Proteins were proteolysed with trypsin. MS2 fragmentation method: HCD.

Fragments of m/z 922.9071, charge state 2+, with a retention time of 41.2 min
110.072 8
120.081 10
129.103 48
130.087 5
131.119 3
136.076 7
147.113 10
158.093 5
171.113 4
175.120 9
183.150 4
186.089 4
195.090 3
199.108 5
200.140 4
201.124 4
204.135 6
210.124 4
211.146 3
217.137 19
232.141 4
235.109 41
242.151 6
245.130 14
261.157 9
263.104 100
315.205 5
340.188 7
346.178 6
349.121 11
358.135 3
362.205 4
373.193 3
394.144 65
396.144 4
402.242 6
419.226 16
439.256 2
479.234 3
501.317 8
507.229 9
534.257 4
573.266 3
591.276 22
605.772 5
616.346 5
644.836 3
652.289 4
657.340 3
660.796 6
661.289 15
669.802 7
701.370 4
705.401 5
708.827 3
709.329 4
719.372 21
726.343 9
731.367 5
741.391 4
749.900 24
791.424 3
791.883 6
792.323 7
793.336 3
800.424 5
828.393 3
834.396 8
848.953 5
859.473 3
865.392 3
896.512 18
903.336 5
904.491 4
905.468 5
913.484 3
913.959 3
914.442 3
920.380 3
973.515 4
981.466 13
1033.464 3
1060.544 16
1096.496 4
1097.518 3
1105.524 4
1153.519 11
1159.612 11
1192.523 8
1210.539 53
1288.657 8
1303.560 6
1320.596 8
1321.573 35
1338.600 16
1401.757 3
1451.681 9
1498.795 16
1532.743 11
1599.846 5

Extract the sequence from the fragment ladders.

With m/z 922.9071 and charge 2+, the precursor has a neutral mass of 1843.800 Da.

With water plus a proton (19.018) as the starting point, the y ladder from the C-terminus reads:
y1 147.113: +128.095 = K
y2 204.135: +57.022 = G
y3 261.157: +57.022 = G
y4 362.205: +101.048 = T
y5 419.226: +57.021 = G
y6 534.257: +115.031 = maybe D
y7 591.276: +57.019 = G
y8 719.372: +128.096 = K
y9 834.396: +115.024 = D
y10 981.466: +147.070 = F
y11 1096.496: +115.030 = D
y12 1153.519: +57.023 = G
y13 1210.539: +57.020 = G
y14 1338.600: +128.061 = Q
y15 1451.681: +113.081 = L/I
From the last y ion up to MH+: 393.13 = a stretch that the mass alone does not identify

For the b series, read from the N-terminus and start from a proton (1.007):
b2 263.104: +262.097 = a mass that would fit D + F, or M + M
b3 394.144: +131.040 = M
b4 507.229: +113.085 = L/I

Combined: <262.097>MLQGGDFDKG<115.031>GTGGK. These steps give only the mass of each gap. L stands for leucine or isoleucine, which have the same mass.

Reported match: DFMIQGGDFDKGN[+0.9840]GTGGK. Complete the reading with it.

Gap 262.097 -> DF (262.095)
Gap 115.031 -> N[+0.9840] (115.027)
The whole peptide comes to 1843.805 Da, against 1843.800 measured.

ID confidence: 99%
Explained peaks:
ion	m/z
y1	147.113
y2	204.135
y3	261.157
y4	362.205
y5	419.226
y6	534.257
y7	591.276
y8	719.372
y9	834.396
y10	981.466
y11	1096.496
y12	1153.519
y13	1210.539
y13^2	605.772
y14	1338.600
y14^2	669.802
y15	1451.681
y15^2	726.343
y17^2	865.392
b2	263.104
b3	394.144
b4	507.229
y1-18	129.103
y1-17	130.087
y7-18	573.266
y13-18	1192.523
y14-18	1320.596
y14-17	1321.573
y14-18^2	660.796
y14-17^2	661.289
a2	235.109
a4	479.234
int. QG-28	158.093
int. QG	186.089
int. IQ	242.151
int. QGGD	358.135
int. MIQ	373.193
immonium F	120.081